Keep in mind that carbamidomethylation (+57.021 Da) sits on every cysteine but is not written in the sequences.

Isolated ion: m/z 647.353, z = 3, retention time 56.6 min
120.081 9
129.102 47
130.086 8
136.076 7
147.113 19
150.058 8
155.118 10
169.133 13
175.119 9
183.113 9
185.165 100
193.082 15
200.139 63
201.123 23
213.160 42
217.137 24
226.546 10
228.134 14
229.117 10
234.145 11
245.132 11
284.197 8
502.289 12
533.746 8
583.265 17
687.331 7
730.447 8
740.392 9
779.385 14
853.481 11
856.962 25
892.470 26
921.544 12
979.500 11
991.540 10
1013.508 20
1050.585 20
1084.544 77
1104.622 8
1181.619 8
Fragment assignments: 147.113 = y1, 856.962 = y15++, 228.134 = b2, 129.102 = y1-H2O, 130.086 = y1-NH3, 200.139 = a2
Ranked matches: {"NISVERTPEDNVIINVK": 0.60, "none of these": 0.40}

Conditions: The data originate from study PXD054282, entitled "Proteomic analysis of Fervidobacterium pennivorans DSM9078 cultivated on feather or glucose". Organism: Fervidobacterium pennivorans DSM 9078. Experimental condition: strain: DSM 9078; genome: CP003260. Protease: trypsin. Source instrument: Orbitrap Exploris 480.